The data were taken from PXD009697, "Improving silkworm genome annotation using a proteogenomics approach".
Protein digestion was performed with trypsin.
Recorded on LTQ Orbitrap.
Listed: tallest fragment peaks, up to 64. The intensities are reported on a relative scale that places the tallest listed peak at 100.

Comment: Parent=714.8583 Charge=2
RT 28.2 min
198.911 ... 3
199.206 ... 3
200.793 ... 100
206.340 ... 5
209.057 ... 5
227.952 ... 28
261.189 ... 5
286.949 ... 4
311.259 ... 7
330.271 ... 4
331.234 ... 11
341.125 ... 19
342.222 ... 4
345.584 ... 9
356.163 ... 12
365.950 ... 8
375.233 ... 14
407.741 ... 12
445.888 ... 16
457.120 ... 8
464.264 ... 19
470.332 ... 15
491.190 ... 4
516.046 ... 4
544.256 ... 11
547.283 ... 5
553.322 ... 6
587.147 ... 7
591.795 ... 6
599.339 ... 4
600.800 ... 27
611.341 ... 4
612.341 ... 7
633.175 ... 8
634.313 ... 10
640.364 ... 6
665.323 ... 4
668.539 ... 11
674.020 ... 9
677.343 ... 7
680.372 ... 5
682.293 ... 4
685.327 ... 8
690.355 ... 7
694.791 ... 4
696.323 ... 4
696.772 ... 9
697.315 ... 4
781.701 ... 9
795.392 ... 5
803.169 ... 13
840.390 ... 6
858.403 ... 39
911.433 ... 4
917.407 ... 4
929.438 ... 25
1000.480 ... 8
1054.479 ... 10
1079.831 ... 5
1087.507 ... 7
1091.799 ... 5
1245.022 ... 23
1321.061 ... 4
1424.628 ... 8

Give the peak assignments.
| m/z | ion |
|---|---|
| 375.233 | y3 +VTR |
| 547.283 | y5 +GD |
| 634.313 | y6 +S |
| 858.403 | y8 +HS |
| 929.438 | y9 +A |
| 1000.480 | y10 +A |
| 1087.507 | y11 +S |
| 544.256 | y11(2+) |
| 600.800 | y12(2+) +L |
| 665.323 | y13(2+) +Q[Deamidated] |
| 795.392 | b8 |
| 1054.479 | b11 +SGD |
| 840.390 | y8-H2O |
| 911.433 | y9-H2O |
| 591.795 | y12-H2O(2+) |
| 690.355 | b7-H2O |

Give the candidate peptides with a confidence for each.
VQ[Deamidated]LSAAHSSGDVTR (very strong)

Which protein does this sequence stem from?
Aminotransferase class I/classII large domain-containing protein (A0A8R2DNV7), residues 396 to 409.

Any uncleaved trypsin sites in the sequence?
Missed cleavages: none.